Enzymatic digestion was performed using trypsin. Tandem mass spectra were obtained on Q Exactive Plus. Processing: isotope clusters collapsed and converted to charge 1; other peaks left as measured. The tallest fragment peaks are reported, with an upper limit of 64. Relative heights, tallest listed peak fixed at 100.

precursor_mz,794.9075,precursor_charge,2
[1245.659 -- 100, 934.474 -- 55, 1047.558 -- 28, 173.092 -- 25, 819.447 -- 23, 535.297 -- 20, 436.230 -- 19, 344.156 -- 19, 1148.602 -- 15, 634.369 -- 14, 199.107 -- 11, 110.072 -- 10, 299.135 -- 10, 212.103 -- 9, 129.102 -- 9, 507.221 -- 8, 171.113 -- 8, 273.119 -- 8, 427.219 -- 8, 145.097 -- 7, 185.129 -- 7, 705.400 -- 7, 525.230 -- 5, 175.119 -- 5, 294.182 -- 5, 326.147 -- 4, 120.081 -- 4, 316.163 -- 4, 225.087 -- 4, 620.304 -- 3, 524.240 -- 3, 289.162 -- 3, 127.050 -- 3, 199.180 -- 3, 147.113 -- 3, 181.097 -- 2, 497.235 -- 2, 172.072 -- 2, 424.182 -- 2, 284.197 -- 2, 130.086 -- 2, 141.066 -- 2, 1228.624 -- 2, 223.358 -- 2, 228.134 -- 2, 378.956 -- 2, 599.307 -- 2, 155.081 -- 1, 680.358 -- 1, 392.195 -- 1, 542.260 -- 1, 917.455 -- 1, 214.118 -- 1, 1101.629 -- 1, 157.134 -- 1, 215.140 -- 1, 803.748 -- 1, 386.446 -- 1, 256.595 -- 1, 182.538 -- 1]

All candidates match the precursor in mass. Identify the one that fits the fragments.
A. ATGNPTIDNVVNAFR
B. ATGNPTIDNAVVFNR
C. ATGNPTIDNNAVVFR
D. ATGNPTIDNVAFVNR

ATGNPTIDNAVVFNR, listed as B.

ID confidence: very strong
Assigned peaks: imm F = 120.081, a2 = 145.097, b2-H2O = 155.081, AV internal = 171.113, GN internal = 172.072, b2 = 173.092, y1 = 175.119, PT-H2O internal = 181.097, PT internal = 199.107, b3-H2O = 212.103, TI internal = 215.140, TGN internal = 273.119, y2 = 289.162, a4 = 316.163, b4-H2O = 326.147, b4 = 344.156, b5-NH3 = 424.182, PTID internal = 427.219, y3 = 436.230, b6-NH3 = 525.230, y4 = 535.297, b6 = 542.260, y5 = 634.369, y12^2+ = 680.358, y6 = 705.400, y7 = 819.447, y8-NH3 = 917.455, y8 = 934.474, y9 = 1047.558, y10 = 1148.602, y11-NH3 = 1228.624, y11 = 1245.659